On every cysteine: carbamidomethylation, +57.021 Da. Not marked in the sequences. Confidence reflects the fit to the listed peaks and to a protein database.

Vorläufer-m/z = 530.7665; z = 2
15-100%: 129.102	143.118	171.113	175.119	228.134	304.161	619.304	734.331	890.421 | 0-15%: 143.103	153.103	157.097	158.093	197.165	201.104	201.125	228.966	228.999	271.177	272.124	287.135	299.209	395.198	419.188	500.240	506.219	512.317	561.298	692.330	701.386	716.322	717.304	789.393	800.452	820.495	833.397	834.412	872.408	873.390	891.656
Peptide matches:
1. AVGVDLSDER [confident, 99%]
PTMs: none
Elemental formula: C43H73N13O18
Mass error: -1.1 ppm
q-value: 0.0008
Residues the ladder does not order: A1-V2
Peak assignments:
143.118  a2
890.421  y8
734.331  y6
304.161  y2
171.113  b2
619.304  y5
129.102  int VG-CO
228.134  b3
175.119  y1
506.219  y4
833.397  y7
157.097  int VG
272.124  int GVD
158.093  y1-NH3
872.408  y8-H2O
419.188  y3
873.390  y8-NH3
716.322  y6-H2O
201.125  int LS
153.103  b2-H2O
717.304  y6-NH3
287.135  y2-NH3

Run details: Conditions of this sample: organism: Metallosphaera javensis and Candidatus Micrarchaeota ARM-1; material: whole cells; treatment: co-culture with symbiont ARM-1. The proteins had been digested by trypsin. Mass spectrometer: Orbitrap Exploris 480. Fragmentation method: HCD.